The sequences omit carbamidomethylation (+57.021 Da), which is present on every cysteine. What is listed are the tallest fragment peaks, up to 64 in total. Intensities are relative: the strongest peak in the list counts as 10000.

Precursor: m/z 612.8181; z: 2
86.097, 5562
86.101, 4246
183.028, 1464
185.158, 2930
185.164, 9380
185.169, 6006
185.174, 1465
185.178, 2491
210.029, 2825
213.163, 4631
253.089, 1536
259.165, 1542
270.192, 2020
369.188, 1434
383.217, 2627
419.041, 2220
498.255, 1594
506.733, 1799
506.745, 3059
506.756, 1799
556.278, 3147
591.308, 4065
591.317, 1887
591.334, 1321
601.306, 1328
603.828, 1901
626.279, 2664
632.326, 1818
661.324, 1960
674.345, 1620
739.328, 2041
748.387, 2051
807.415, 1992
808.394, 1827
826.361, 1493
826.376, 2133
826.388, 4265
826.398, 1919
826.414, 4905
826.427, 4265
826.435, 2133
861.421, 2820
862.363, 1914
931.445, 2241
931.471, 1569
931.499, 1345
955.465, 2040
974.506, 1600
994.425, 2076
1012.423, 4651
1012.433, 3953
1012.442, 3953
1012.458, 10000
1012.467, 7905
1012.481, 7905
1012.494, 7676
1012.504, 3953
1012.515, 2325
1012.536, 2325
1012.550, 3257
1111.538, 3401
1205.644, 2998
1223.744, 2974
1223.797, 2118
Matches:
1. LVGESLQDHAR | very strong, 99%
Mods: none
Formula: C51H85N17O18
Monoisotopic mass: 1223.6258 Da
Explained intensity: 25%
Bond coverage: 5 of 10
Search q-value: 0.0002
Order not shown by the fragments: S5-D8, H9-R11
Interpreted peaks:
86.097, 5562 "immonium L/I"
86.101, 4246 "unassigned"
183.028, 1464 "unassigned"
185.158, 2930 "unassigned"
185.164, 9380 "a2"
185.169, 6006 "unassigned"
185.174, 1465 "unassigned"
185.178, 2491 "unassigned"
210.029, 2825 "unassigned"
213.163, 4631 "b2"
253.089, 1536 "unassigned"
259.165, 1542 "unassigned"
270.192, 2020 "unassigned"
369.188, 1434 "unassigned"
383.217, 2627 "y3"
419.041, 2220 "unassigned"
498.255, 1594 "unassigned"
506.733, 1799 "unassigned"
506.745, 3059 "y9(2+)"
506.756, 1799 "unassigned"
556.278, 3147 "y10(2+)"
591.308, 4065 "unassigned"
591.317, 1887 "unassigned"
591.334, 1321 "unassigned"
601.306, 1328 "unassigned"
603.828, 1901 "unassigned"
626.279, 2664 "unassigned"
632.326, 1818 "unassigned"
661.324, 1960 "unassigned"
674.345, 1620 "unassigned"
739.328, 2041 "unassigned"
748.387, 2051 "unassigned"
807.415, 1992 "unassigned"
808.394, 1827 "y7-H2O"
826.361, 1493 "unassigned"
826.376, 2133 "unassigned"
826.388, 4265 "unassigned"
826.398, 1919 "unassigned"
826.414, 4905 "y7"
826.427, 4265 "unassigned"
826.435, 2133 "unassigned"
861.421, 2820 "unassigned"
862.363, 1914 "unassigned"
931.445, 2241 "unassigned"
931.471, 1569 "unassigned"
931.499, 1345 "unassigned"
955.465, 2040 "y8"
974.506, 1600 "unassigned"
994.425, 2076 "unassigned"
1012.423, 4651 "unassigned"
1012.433, 3953 "unassigned"
1012.442, 3953 "unassigned"
1012.458, 10000 "unassigned"
1012.467, 7905 "unassigned"
1012.481, 7905 "y9"
1012.494, 7676 "unassigned"
1012.504, 3953 "unassigned"
1012.515, 2325 "unassigned"
1012.536, 2325 "unassigned"
1012.550, 3257 "unassigned"
1111.538, 3401 "y10"
1205.644, 2998 "unassigned"
1223.744, 2974 "unassigned"
1223.797, 2118 "unassigned"

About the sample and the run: Material from Streptomyces globisporus was analysed. Recorded for this sample: material: mycelium; setting: rhizosphere isolate of wild medicinal plants; medium: ISP-4 broth; time: 3 days growth; extract: intracellular proteins, tryptic digest. Peptides were produced with trypsin as the protease. Mass spectrometer used: TripleTOF 5600.